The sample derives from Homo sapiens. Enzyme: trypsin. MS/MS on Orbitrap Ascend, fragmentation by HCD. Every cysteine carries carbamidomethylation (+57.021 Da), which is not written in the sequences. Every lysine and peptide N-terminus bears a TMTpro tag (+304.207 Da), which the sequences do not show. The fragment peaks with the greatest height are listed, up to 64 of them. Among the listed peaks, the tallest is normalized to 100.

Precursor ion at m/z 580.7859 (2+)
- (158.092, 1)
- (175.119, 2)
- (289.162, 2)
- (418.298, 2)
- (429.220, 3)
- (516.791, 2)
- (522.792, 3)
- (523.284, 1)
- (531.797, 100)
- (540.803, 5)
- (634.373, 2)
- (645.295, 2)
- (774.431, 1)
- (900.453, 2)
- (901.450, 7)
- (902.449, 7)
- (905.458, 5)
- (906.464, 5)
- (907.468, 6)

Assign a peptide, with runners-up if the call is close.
{"LSEAS(+79.97)GGR": 0.98}

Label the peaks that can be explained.
175.12 → y1+
289.16 → y3+
418.30 → b1+
634.37 → b3+
158.09 → y1-NH3+
429.22 → y5-H3PO4+
645.30 → y7-H3PO4+
774.43 → b5-H3PO4+
531.80 → precursor-H3PO4++